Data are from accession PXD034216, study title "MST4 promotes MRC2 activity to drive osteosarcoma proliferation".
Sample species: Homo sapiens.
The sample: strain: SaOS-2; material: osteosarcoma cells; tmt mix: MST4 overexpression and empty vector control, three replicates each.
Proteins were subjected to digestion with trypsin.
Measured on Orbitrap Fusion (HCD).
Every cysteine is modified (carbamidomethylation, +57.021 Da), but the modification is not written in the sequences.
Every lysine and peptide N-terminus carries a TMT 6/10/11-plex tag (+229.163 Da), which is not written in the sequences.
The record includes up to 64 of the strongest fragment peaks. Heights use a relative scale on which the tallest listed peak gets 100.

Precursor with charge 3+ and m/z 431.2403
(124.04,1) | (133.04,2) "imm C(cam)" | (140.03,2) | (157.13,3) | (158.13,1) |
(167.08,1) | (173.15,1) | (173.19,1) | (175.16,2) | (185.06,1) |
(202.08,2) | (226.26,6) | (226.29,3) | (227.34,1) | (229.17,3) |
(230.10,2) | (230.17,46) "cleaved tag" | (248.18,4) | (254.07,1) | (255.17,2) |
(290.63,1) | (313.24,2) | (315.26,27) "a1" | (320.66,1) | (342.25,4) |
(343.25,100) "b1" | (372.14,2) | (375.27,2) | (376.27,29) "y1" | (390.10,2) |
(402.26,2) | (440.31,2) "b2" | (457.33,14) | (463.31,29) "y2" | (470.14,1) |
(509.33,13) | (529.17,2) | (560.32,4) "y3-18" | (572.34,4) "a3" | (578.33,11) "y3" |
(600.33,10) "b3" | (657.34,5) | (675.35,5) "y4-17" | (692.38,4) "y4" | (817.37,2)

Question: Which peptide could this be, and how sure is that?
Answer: IPCNDSK
Reliability: 98%
Next best: none close

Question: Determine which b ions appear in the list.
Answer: b1, b2 and b3.

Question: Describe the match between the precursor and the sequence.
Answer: theoretical_mz=431.2409; error=-1.3 ppm.

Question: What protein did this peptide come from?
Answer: Eukaryotic translation initiation factor 3 subunit I (EIF3I, Q13347), residues 142 to 148.

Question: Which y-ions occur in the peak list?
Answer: y1, y2, y3 and y4.